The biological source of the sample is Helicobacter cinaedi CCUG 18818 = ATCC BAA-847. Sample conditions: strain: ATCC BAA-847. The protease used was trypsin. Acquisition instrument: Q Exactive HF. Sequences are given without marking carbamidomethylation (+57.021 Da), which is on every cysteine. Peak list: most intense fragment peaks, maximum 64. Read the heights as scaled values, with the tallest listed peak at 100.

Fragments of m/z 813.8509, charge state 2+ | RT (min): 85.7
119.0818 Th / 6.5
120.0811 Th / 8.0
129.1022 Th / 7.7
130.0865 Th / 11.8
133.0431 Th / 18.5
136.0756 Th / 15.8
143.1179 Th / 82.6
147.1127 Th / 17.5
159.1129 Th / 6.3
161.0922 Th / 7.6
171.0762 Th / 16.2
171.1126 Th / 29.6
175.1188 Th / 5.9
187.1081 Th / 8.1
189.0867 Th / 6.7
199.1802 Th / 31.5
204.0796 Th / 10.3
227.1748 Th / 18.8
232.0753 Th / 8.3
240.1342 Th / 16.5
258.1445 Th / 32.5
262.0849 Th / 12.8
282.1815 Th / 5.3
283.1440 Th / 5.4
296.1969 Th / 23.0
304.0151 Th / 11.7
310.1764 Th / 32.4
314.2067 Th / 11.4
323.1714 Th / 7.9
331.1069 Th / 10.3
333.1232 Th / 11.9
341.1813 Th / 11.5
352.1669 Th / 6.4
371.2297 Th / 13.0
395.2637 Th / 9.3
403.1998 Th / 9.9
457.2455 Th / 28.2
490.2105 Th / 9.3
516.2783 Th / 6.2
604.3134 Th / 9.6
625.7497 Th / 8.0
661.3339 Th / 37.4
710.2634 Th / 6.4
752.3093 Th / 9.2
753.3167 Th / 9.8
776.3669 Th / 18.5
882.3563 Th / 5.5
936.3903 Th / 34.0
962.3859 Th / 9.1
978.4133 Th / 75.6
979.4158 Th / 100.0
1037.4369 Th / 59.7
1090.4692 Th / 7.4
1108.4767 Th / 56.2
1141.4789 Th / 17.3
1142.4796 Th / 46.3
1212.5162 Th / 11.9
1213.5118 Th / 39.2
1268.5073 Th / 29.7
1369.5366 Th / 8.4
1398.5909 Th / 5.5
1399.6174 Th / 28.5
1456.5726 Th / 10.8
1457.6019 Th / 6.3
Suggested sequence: GISTCATCDGFFYK, probability 0.99
Calculated mass: 1625.6854 Da; Intensity explained: 53%; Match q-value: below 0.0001; Taxon: Helicobacter cinaedi; Residues whose order the peaks leave open: G1-I2
Ion assignments:
m/z 147.1127: y(1)
m/z 310.1764: y(2)
m/z 457.2455: y(3)
m/z 604.3134: y(4)
m/z 661.3339: y(5)
m/z 776.3669: y(6)
m/z 936.3903: y(7)
m/z 1037.4369: y(8)
m/z 1108.4767: y(9)
m/z 1268.5073: y(10)
m/z 171.1126: b(2)
m/z 258.1445: b(3)
m/z 129.1022: y(1)-H2O
m/z 130.0865: y(1)-NH3
m/z 1090.4692: y(9)-H2O
m/z 625.7497: y(10)-H2O²⁺
m/z 240.1342: b(3)-H2O
m/z 341.1813: b(4)-H2O
m/z 143.1179: a(2)
m/z 161.0922: int(ST-CO)
m/z 171.0762: int(ST-H2O)
m/z 189.0867: int(ST)
m/z 204.0796: int(CA-CO)
m/z 232.0753: int(CA)
m/z 262.0849: int(TC)
m/z 333.1232: int(TCA)
m/z 352.1669: int(GFF)
m/z 120.0811: Imm-F
m/z 133.0431: Imm-C(cam)
m/z 136.0756: Imm-Y
Further peaks fit a co-eluting peptide: IISVAYPESCIGCR (2+), giving y(1) 175.1188, b(2) 227.1748, b(3) 314.2067, y(8) 978.4133, y(9) 1141.4789, y(10) 1212.5162